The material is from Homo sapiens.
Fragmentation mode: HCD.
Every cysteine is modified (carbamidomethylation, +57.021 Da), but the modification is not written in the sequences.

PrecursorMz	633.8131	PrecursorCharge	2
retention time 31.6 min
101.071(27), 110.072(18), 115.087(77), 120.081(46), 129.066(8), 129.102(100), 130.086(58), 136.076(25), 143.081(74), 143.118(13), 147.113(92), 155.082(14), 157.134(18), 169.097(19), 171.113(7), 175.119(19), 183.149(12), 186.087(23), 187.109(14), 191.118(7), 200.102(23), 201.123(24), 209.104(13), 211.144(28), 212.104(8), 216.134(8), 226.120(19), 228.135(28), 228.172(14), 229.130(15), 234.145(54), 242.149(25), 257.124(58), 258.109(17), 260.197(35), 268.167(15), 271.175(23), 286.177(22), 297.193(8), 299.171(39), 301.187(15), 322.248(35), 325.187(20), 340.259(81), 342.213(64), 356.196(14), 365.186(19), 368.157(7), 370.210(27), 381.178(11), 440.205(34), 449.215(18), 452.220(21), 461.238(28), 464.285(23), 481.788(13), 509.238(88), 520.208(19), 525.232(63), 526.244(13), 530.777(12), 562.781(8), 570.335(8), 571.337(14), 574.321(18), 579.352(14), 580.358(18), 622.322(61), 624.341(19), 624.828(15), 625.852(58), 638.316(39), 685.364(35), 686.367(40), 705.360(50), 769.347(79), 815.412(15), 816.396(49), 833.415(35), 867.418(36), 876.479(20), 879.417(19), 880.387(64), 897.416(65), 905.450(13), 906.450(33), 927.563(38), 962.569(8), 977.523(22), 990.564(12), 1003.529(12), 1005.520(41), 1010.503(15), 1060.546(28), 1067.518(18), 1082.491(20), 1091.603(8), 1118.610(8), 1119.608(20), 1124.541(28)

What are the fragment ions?
147.113: y1+ +K, 234.145: y2+ +S, 365.186: y3+ +M, 452.220: y4+ +S, 509.238: y5+ +G, 622.322: y6+ +I, 769.347: y7+ +M(ox), 897.416: y8+ +Q, 449.215: y8++, 1010.503: y9+ +L, 1067.518: y10+ +G, 1124.541: y11+ +G, 562.781: y11++, 143.081: b2+ +AA, 200.102: b3+ +G, 257.124: b4+ +G, 370.210: b5+ +L, 815.412: b9+, 129.102: y1-H2O+, 130.086: y1-NH3+, 216.134: y2-H2O+, 705.360: y7-CH4SO+, 833.415: y8-CH4SO+, 879.417: y8-H2O+, 880.387: y8-NH3+, 440.205: y8-H2O++, 1003.529: y10-CH4SO+, 1060.546: y11-CH4SO+, 530.777: y11-CH4SO++, 115.087: a2+, 229.130: a4+, 342.213: a5+, 186.087: internal AGG, 228.135: internal GGL, 299.171: internal GLQ, 356.196: internal GGLQ, 101.071: imm. Q

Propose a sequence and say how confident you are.
- AAGGLQM(ox)IGSMSK | 95%

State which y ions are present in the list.
y1, y2, y3, y4, y5, y6, y7, y8, y9, y10 and y11.

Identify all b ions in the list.
b2, b3, b4, b5 and b9.

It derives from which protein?
Alanine--glyoxylate aminotransferase (AGXT, P21549), residues 39 to 51.